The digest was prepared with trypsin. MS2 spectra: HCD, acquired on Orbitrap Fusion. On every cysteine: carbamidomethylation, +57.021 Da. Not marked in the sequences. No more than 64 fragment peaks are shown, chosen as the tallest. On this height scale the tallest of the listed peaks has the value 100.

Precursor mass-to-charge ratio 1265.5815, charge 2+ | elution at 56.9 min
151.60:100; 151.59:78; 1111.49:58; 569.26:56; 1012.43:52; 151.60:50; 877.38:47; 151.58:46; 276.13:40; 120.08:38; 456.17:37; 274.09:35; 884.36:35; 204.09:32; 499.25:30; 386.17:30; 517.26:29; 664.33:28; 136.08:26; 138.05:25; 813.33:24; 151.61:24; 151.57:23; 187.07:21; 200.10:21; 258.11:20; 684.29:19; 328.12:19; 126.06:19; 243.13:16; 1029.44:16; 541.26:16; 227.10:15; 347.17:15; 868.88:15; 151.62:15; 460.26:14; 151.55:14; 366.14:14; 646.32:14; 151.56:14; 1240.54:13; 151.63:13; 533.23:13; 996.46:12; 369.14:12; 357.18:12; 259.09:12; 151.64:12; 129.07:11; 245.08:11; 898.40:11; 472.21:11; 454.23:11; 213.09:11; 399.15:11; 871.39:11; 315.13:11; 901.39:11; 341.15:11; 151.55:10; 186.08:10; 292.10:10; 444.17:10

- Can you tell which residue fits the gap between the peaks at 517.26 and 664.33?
  The interval measures 147.07 and matches phenylalanine (F), residue mass 147.07.

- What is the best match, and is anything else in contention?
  {"DPDAGIDEAQVEQDAQALFQAGEL": 0.99}

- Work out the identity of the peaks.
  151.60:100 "?"; 151.59:78 "?"; 1111.49:58 "b11"; 569.26:56 "b6"; 1012.43:52 "b10"; 151.60:50 "?"; 877.38:47 "?"; 151.58:46 "?"; 276.13:40 "?"; 120.08:38 "F immonium"; 456.17:37 "b5"; 274.09:35 "?"; 884.36:35 "b9"; 204.09:32 "?"; 499.25:30 "y5-18"; 386.17:30 "int DAQA"; 517.26:29 "y5"; 664.33:28 "y6"; 136.08:26 "?"; 138.05:25 "?"; 813.33:24 "b8"; 151.61:24 "?"; 151.57:23 "?"; 187.07:21 "?"; 200.10:21 "?"; 258.11:20 "int AGE"; 684.29:19 "b7"; 328.12:19 "b3"; 126.06:19 "?"; 243.13:16 "y2-18"; 1029.44:16 "?"; 541.26:16 "a6"; 227.10:15 "?"; 347.17:15 "int FQA"; 868.88:15 "?"; 151.62:15 "?"; 460.26:14 "int QALF"; 151.55:14 "?"; 366.14:14 "?"; 646.32:14 "y6-18"; 151.56:14 "?"; 1240.54:13 "b12"; 151.63:13 "?"; 533.23:13 "?"; 996.46:12 "?"; 369.14:12 "?"; 357.18:12 "int QVE"; 259.09:12 "?"; 151.64:12 "?"; 129.07:11 "?"; 245.08:11 "?"; 898.40:11 "?"; 472.21:11 "int VEQD"; 454.23:11 "int PDAGI"; 213.09:11 "b2"; 399.15:11 "b4"; 871.39:11 "?"; 315.13:11 "int QDA"; 901.39:11 "?"; 341.15:11 "int PDAG"; 151.55:10 "?"; 186.08:10 "?"; 292.10:10 "?"; 444.17:10 "int DEAQ"

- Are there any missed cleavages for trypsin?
  No, none.

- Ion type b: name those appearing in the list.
  b2, b3, b4, b5, b6, b7, b8, b9, b10, b11 and b12.